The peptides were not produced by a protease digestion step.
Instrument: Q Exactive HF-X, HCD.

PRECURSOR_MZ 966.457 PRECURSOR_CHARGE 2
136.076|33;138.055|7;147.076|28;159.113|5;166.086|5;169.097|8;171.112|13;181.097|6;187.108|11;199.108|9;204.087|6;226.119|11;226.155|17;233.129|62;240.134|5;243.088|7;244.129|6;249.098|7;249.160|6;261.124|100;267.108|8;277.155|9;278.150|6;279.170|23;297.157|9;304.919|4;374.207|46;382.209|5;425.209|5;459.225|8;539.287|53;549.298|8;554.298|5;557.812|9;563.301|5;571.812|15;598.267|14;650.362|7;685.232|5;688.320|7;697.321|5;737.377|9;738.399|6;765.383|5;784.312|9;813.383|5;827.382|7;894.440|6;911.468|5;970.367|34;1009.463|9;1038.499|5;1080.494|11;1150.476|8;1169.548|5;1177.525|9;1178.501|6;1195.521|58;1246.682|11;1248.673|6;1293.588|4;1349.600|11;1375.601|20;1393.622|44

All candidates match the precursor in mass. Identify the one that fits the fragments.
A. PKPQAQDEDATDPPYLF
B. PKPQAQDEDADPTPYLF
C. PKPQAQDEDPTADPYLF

PKPQAQDEDADPTPYLF (B). Matches (b and y ions) = 12 for A, 14 for B and 11 for C.

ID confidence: 0.99
Peaks accounted for:
166.09  y1
279.17  y2
539.29  y4
226.16  b2
650.36  b6
765.38  b7
894.44  b8
1009.46  b9
1080.49  b10
1195.52  b11
598.27  b11++
1393.62  b13
697.32  b13++
827.38  b15++
1178.50  b11-NH3
1375.60  b13-H2O
297.16  internal PQA
374.21  internal PYL
459.23  internal PTPY
136.08  immonium Y